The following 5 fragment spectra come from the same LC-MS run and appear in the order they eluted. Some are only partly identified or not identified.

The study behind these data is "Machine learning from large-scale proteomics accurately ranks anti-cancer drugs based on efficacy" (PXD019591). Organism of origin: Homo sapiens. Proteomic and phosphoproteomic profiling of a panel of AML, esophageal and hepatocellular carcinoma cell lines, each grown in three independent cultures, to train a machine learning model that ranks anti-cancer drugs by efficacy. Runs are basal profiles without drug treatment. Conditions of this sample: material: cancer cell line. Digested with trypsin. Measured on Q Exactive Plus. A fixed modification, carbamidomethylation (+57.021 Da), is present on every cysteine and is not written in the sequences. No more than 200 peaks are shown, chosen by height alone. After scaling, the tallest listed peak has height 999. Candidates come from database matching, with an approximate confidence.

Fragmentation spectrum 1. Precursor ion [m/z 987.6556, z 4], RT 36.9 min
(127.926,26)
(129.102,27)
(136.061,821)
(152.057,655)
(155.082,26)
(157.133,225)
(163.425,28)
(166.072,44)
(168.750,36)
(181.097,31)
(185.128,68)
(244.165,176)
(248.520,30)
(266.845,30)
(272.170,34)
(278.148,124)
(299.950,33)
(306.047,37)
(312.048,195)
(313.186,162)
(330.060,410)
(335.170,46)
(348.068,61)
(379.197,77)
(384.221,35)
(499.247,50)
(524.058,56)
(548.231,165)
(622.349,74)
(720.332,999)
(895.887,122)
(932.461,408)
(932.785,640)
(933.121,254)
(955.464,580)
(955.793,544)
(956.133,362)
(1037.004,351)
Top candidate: ALQADS(+79.97)PHSSSGMSEVHSPGEHSGQSQGPPT(+79.97)PPTT(+79.97)PK
Match confidence: 0.25
Lower-ranked matches: ALQADS(+79.97)PHSSSGMSEVHSPGEHSGQSQGPPT(+79.97)PPT(+79.97)TPK 0.05; ALQADSPHSSSGMSEVHS(+79.97)PGEHSGQSQGPPT(+79.97)PPT(+79.97)TPK 0.05
Neutral mass: 3946.593 Da
Peaks accounted for (best match): 129.102 y1-H2O; 157.133 a2; 185.128 b2; 244.165 y2; 313.186 b3; 384.221 b4; 499.247 b5; 548.231 y9(2+); 622.349 y6-H3PO4; 720.332 y6; 895.887 b18-H3PO4(2+)

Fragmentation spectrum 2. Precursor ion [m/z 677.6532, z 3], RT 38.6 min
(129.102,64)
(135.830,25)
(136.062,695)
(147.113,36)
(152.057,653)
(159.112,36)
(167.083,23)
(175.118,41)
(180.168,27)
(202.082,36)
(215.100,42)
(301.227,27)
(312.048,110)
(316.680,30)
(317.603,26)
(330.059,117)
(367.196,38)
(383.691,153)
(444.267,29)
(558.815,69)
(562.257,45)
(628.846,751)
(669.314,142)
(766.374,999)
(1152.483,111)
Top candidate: KVS(+79.97)PASSVDSNIPSSQGYK
Match confidence: 0.50
Lower-ranked matches: KVSPASS(+79.97)VDSNIPSSQGYK 0.15; KVSPAS(+79.97)SVDSNIPSSQGYK 0.15; KVSPASSVDS(+79.97)NIPSSQGYK 0.10
Protein match: AF4/FMR2 family member 4 (AFF4, Q9UHB7); Position in protein: 485-503; Taxon: Homo sapiens; Neutral mass: 2029.938 Da
Peaks accounted for (best match): 129.102 y1-H2O; 147.113 y1; 367.196 y3; 383.691 y7(2+); 669.314 y6; 766.374 y7; 1152.483 b11

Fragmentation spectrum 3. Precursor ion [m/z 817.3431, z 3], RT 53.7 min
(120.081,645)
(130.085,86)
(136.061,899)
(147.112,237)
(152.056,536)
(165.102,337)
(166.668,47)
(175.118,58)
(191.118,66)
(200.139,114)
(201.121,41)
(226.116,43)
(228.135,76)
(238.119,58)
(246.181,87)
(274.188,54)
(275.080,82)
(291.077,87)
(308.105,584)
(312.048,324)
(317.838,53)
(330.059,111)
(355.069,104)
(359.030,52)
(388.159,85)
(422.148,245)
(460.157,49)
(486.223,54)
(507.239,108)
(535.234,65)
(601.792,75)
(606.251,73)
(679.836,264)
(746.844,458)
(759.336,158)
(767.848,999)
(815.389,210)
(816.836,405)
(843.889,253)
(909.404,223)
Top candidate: FCNIMGS(+79.97)SN(+0.98)GVDQEHFSNVVK
Match confidence: 0.80
Lower-ranked matches: none in contention
Neutral mass: 2449.007 Da
Peaks accounted for: 120.081 imm F; 130.085 y1-NH3; 147.112 y1; 246.181 y2; 308.105 b2; 422.148 b3; 507.239 a4; 535.234 b4; 601.792 y10(2+); 679.836 y12(2+); 843.889 y16-H3PO4(2+); 909.404 y17-H3PO4(2+)

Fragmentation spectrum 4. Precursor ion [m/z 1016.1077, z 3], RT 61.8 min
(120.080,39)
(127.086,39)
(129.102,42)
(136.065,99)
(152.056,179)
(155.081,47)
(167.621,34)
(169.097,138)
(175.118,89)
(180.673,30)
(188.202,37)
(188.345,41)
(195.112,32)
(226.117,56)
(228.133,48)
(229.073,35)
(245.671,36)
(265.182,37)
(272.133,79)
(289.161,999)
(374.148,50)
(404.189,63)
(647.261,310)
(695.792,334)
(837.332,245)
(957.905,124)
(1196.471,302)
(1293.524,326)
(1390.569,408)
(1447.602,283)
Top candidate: GAINMGDAFSPAPAGNQGPPPMMGMNMN(+0.98)NR
Match confidence: 0.85
Lower-ranked matches: none in contention
Modified residues: deamidation on N28; Bonds covered: 9 of 29; Protein match: Paraspeckle component 1 (PSPC1, Q8WXF1); Position in protein: 400-429; Taxon: Homo sapiens; Neutral mass: 3045.301 Da
Peaks accounted for: 120.080 imm F; 127.086 GP-CO internal; 155.081 GP internal; 169.097 PA internal; 175.118 y1; 195.112 PP internal; 226.117 PAG internal; 228.133 IN internal; 272.133 y2-NH3; 289.161 y2; 404.189 y3; 647.261 y11(2+); 695.792 y12(2+); 837.332 y7; 957.905 y18(2+); 1196.471 y10; 1293.524 y11; 1390.569 y12; 1447.602 y13

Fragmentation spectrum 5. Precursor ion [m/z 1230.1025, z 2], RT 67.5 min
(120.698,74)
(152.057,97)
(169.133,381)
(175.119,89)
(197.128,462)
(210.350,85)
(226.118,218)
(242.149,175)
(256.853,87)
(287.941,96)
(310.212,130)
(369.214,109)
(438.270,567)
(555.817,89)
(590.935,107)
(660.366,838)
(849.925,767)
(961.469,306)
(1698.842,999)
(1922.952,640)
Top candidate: PVLQPQPGSLNSS(+79.97)IWDGSEVLR
Match confidence: 0.40
Lower-ranked matches: PVLQPQPGSLNS(+79.97)SIWDGSEVLR 0.30; PVLQPQPGS(+79.97)LNSSIWDGSEVLR 0.15
Protein match: Protein PAT1 homolog 1 (PATL1, Q86TB9); Position in protein: 112-133; Taxon: Homo sapiens; Neutral mass: 2458.190 Da
Peaks accounted for (best match): 169.133 a2; 175.119 y1; 197.128 b2; 226.118 QP internal; 242.149 LQ internal; 310.212 b3; 438.270 b4; 660.366 y6; 849.925 y16-H3PO4(2+); 961.469 y8; 1698.842 y16-H3PO4